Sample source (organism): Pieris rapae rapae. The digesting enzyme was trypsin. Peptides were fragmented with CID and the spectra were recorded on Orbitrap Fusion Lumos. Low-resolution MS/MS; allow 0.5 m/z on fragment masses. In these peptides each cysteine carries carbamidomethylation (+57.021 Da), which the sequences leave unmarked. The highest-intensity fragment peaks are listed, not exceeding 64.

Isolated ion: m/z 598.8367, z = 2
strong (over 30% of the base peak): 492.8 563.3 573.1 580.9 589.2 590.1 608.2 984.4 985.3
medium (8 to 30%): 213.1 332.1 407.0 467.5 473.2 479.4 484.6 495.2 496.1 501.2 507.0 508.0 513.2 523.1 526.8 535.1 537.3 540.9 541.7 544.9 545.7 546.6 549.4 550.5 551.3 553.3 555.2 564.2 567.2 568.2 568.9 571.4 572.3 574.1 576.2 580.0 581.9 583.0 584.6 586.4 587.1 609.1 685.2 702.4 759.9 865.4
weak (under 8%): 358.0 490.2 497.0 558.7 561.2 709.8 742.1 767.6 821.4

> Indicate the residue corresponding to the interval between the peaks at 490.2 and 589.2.
Gap of 99.0 observed, consistent with residue mass 99.1 for valine (V).

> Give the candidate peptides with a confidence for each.
LVYNVLYNAK, 99%

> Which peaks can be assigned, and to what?
b(5) (589.2) | y(8) (984.4) | y(5) (608.2) | y(8) iso1 (985.3) | y(8)^2 (492.8) | y(4) (495.2) | b(5)-NH3 (572.3) | y(5) iso1 (609.1) | b(6) (702.4) | b(2) (213.1) | b(7) (865.4) | y(3) (332.1) | b(4)-NH3 (473.2) | b(4) (490.2) | a(5) (561.2) | y(7) (821.4) | b(3)-H2O (358.0)

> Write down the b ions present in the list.
b2, b4, b5, b6 and b7.

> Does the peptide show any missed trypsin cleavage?
None were missed.

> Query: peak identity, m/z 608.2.
m/z 608.2 corresponds to y(5), i.e. the last 5 residues (LYNAK), charge 1+.